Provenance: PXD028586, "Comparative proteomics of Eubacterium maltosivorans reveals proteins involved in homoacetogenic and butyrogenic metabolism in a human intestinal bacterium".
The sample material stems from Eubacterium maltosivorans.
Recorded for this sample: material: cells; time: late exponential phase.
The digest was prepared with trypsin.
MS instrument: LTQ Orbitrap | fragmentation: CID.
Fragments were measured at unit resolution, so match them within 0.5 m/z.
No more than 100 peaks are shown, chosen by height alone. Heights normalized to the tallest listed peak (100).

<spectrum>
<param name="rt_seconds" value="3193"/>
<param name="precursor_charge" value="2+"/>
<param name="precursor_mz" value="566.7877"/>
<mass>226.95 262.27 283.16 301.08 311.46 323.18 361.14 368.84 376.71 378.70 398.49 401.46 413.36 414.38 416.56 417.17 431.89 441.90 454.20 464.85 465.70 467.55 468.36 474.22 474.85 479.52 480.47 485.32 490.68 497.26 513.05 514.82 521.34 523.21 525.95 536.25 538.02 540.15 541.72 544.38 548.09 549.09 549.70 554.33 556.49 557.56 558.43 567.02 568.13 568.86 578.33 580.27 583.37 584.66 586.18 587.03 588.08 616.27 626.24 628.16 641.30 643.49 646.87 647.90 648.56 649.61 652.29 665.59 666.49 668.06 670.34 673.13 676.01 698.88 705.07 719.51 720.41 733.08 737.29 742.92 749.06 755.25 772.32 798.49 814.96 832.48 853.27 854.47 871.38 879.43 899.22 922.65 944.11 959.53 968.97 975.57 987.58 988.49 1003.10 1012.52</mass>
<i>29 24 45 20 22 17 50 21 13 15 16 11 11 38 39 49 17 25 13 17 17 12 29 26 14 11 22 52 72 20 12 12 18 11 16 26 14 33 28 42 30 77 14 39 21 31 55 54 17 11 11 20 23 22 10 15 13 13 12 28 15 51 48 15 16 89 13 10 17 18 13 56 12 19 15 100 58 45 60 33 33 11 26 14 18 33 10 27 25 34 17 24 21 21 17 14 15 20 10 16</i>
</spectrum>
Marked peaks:
| m/z | ion |
|---|---|
| 262.27 | y2 or b2 |
| 361.14 | y3 or b3 |
| 474.22 | b4 |
| 557.56 | precursor-H2O++ |
| 772.32 | b7 or y7 |
| 854.47 | b8-NH3 or y8-NH3 |
| 871.38 | b8 or y8 |
Proposed peptide: SC[Propionamide]VIPSNVDK (confidence 0.90)
PTMs: propionamide on C2
Molecular formula: C47H81N13O17S
Error: +1.3 ppm
Matched intensity: 8%
Organism: Eubacterium maltosivorans
Measured neutral mass: 1131.561 Da